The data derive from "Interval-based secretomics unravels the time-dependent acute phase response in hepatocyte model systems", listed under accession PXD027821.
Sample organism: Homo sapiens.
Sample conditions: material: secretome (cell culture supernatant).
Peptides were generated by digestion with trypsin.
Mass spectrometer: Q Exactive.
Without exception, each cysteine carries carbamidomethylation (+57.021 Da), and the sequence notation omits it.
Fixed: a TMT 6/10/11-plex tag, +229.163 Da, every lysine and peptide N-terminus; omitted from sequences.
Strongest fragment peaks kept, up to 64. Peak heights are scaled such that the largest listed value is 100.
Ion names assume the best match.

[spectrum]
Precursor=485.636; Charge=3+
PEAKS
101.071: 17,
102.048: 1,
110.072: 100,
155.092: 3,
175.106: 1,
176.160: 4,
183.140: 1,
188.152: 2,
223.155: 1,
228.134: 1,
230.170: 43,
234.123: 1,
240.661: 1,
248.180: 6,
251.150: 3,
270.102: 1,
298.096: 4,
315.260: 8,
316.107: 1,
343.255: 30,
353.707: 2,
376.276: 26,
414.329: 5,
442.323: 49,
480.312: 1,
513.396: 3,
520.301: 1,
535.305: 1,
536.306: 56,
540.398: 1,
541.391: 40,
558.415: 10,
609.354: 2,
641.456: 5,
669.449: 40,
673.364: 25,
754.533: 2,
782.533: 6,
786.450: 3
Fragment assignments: y1 = 376.276; y2 = 536.306; y3 = 673.364; y4 = 786.450; b1 = 343.255; b2 = 442.323; b3 = 541.391; b4 = 669.449; b5 = 782.533; a1 = 315.260; a2 = 414.329; a3 = 513.396; a4 = 641.456; int. LH-CO = 223.155; int. VQ = 228.134; int. LH = 251.150; int. HC-CO = 270.102; int. HC = 298.096; immonium Q = 101.071; immonium H = 110.072; intact tag = 230.170
Assignment: LVVQLHCK [confident]
PTMs: only the fixed ones
Molecular formula: C60[13C]8H117N15[15N]2O15S
Theoretical neutral mass: 1453.8845 Da
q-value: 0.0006
Protein match: Cell cycle checkpoint control protein RAD9A (RAD9A, Q99638)
Species: Homo sapiens
Neutral mass: 1453.886 Da
Residues whose order the peaks leave open: none